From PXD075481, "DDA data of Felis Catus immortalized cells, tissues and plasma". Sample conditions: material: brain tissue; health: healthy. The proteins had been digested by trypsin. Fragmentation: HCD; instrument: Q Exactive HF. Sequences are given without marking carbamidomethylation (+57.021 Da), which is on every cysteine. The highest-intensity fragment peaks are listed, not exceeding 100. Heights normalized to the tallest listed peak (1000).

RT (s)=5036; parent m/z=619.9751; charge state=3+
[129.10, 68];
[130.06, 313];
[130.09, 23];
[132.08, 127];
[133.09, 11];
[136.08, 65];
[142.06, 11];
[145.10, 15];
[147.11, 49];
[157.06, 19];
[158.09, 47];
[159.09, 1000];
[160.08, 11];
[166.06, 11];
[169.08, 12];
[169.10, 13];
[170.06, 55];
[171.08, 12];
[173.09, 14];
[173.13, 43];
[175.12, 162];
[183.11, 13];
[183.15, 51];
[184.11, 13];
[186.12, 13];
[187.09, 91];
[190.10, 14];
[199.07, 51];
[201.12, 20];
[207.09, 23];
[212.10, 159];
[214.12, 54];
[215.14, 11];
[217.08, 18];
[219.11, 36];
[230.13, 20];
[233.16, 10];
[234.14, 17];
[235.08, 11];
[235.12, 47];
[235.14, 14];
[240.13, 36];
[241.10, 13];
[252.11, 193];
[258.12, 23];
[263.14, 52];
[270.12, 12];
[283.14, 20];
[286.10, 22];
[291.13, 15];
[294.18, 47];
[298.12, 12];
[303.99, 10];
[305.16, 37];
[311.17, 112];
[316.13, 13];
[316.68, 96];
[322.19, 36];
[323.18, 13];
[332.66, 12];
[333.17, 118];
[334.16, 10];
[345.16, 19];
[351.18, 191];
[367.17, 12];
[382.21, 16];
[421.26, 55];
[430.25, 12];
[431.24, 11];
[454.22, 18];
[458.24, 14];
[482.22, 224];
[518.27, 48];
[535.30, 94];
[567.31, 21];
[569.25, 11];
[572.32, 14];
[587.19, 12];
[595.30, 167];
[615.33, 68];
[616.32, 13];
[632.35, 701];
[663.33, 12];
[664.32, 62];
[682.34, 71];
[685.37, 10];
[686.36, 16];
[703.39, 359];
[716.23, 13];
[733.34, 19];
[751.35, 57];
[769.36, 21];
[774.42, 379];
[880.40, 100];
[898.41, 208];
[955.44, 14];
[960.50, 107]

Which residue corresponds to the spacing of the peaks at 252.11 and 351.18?
They sit 99.07 apart, and that matches valine (V) (residue mass 99.07).

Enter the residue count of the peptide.
A total of 16 residues.

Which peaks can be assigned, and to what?
175.12 -> y1 +R, 322.19 -> y2 +F, 421.26 -> y3 +V, 535.30 -> y4 +N, 632.35 -> y5 +P, 316.68 -> y5^2+, 703.39 -> y6 +A, 774.42 -> y7 +A, 960.50 -> y8 +W, 252.11 -> b2 +HN, 351.18 -> b3 +V, 482.22 -> b4 +M, 595.30 -> b5 +I, 682.34 -> b6 +S, 769.36 -> b7 +S, 898.41 -> b8 +E, 158.09 -> y1-NH3, 305.16 -> y2-NH3, 518.27 -> y4-NH3, 615.33 -> y5-NH3, 686.36 -> y6-NH3, 235.08 -> b2-NH3, 333.17 -> b3-H2O, 664.32 -> b6-H2O, 332.66 -> b6-H2O^2+, 751.35 -> b7-H2O, 880.40 -> b8-H2O, 323.18 -> a3, 454.22 -> a4, 567.31 -> a5, 169.10 -> int. AP, 173.13 -> int. IS-CO, 183.11 -> int. IS-H2O, 184.11 -> int. PN-CO, 186.12 -> int. NV-CO, 199.07 -> int. SE-H2O, 201.12 -> int. IS, 212.10 -> int. PN, 214.12 -> int. NV, 217.08 -> int. SE, 230.13 -> int. WA-CO, 240.13 -> int. AAP, 258.12 -> int. WA, 283.14 -> int. APN, 298.12 -> int. EW-H2O, 311.17 -> int. PNV, 316.13 -> int. EW, 345.16 -> int. NVM, 382.21 -> int. APNV, 458.24 -> int. NVMI, 159.09 -> Imm-W

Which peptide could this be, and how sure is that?
HNVMISSEWAAPNVFR
Match confidence: firm
Alternative assignments: none